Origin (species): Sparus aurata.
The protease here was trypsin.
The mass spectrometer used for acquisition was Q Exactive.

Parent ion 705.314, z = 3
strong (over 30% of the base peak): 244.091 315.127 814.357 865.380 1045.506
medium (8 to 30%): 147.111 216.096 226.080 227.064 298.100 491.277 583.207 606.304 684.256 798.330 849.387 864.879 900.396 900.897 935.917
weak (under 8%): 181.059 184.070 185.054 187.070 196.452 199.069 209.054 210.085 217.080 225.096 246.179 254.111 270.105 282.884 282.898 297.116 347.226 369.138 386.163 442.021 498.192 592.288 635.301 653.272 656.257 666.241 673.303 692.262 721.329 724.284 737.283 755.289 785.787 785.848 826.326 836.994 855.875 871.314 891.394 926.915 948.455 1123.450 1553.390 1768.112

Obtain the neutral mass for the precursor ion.
The calculation (m/z − 1.00728) × 3 returns 2112.920 Da.

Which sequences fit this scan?
DQAATGGEDSHPVQDDGSTVK
Confidence: 99%

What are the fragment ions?
147.111 y1, 187.070 int GE, 216.096 a2, 225.096 int SH, 226.080 b2-H2O, 227.064 b2-NH3, 244.091 b2, 246.179 y2, 297.116 b3-H2O, 298.100 b3-NH3, 315.127 b3, 347.226 y3, 369.138 b4-NH3, 386.163 b4, 491.277 y5, 606.304 y6, 635.301 y12^2, 721.329 y7, 785.848 y15^2, 814.357 y16^2, 849.387 y8, 855.875 y17-H2O^2, 864.879 y17^2, 865.380 y17^2 isotope, 891.394 y18-H2O^2, 900.396 y18^2, 900.897 y18^2 isotope, 926.915 y19-H2O^2, 935.917 y19^2, 948.455 y9, 1045.506 y10

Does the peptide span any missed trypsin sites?
None were missed.

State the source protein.
Matrin-type domain-containing protein (LOC115589118, A0A671TNU1), residues 1543 to 1563.

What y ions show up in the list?
y1, y2, y3, y5, y6, y7, y8, y9, y10, y12, y15, y16, y17, y18 and y19.